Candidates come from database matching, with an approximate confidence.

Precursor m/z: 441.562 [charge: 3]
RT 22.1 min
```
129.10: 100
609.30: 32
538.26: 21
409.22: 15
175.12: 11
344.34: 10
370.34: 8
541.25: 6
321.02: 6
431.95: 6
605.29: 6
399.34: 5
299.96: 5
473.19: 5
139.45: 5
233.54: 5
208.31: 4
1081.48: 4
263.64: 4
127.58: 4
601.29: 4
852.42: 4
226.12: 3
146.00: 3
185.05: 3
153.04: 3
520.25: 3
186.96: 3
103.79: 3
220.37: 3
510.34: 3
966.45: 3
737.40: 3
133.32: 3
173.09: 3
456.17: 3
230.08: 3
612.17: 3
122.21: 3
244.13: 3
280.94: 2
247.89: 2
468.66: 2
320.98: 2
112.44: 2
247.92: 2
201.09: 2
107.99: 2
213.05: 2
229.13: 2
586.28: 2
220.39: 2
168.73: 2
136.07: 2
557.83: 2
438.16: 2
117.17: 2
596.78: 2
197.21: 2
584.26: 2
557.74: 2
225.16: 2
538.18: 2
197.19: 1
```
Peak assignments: y5 609.30; y4 538.26; y3 409.22; y1 175.12; y9^2 541.25; y10^2 605.29; KDND internal 473.19; y9 1081.48; y7 852.42; y4-H2O 520.25; y8 966.45; y6 737.40; y2-NH3 229.13; b5 586.28; Imm-Y 136.07; y10-NH3^2 596.78; b2-NH3 225.16
Call: IKDNDKAEYAR (0.99)
Monoisotopic mass: 1321.6626 Da
Bonds covered: 9 of 10
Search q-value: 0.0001
Residues the ladder does not order: Y9-A10

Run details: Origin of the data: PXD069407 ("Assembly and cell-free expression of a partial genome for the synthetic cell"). The sample: material: cell-free expression reaction (PURE system); time: 16 h at 37 °C; extract: tryptic digest. Proteolytic enzyme: trypsin. The instrument used was Q Exactive.